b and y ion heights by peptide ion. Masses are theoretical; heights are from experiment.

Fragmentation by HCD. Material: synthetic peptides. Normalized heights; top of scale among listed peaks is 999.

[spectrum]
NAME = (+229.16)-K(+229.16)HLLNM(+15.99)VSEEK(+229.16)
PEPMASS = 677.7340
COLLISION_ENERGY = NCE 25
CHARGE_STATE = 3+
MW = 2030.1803
    419.289 -> 333 [b3^2]
    475.831 -> 666 [b4^2]
    532.853 -> 333 [b5^2]
    606.370 -> 666 [b6^2]
    655.905 -> 999 [b7^2]
    721.393 -> 999 [y4]
    820.461 -> 333 [y5]

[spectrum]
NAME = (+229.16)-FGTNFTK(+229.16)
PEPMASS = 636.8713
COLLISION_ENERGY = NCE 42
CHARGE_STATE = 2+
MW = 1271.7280
    376.276 -> 999 [y1]
    377.239 -> 689 [b1]
    434.260 -> 400 [b2]
    477.323 -> 629 [y2]
    535.308 -> 290 [b3]
    624.392 -> 300 [y3]
    649.351 -> 509 [b4]
    738.435 -> 180 [y4]
    796.419 -> 200 [b5]
    839.482 -> 80 [y5]
    896.504 -> 260 [y6]

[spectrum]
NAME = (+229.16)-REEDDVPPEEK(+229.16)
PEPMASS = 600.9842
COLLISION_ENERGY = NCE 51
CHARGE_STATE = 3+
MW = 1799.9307
    193.639 -> 100 [b1^2]
    258.161 -> 130 [b2^2]
    322.682 -> 290 [b3^2]
    366.210 -> 80 [y4^2]
    376.276 -> 430 [y1]
    380.195 -> 969 [b4^2]
    386.271 -> 160 [b1]
    437.709 -> 999 [b5^2]
    487.243 -> 30 [b6^2]
    505.318 -> 480 [y2]
    515.314 -> 60 [b2]
    535.769 -> 20 [b7^2]
    634.361 -> 490 [y3]
    644.357 -> 130 [b3]
    731.414 -> 509 [y4]
    759.383 -> 440 [b4]
    828.466 -> 60 [y5]
    874.410 -> 759 [b5]
    973.479 -> 20 [b6]

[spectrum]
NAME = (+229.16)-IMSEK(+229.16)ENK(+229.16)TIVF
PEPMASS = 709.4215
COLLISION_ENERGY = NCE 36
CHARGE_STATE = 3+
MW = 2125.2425
    166.086 -> 100 [y1]
    265.155 -> 166 [y2]
    343.254 -> 999 [b1]
    474.295 -> 366 [b2]
    524.317 -> 200 [b5^2]
    561.327 -> 133 [b3]
    588.839 -> 433 [b6^2]
    645.860 -> 233 [b7^2]
    690.369 -> 300 [b4]
    718.948 -> 333 [y8^2]
    783.469 -> 166 [y9^2]
    824.489 -> 100 [b8^2]
    826.985 -> 266 [y10^2]
    836.544 -> 100 [y5]
    875.013 -> 133 [b9^2]
    892.505 -> 599 [y11^2]
    931.555 -> 67 [b10^2]
    950.587 -> 200 [y6]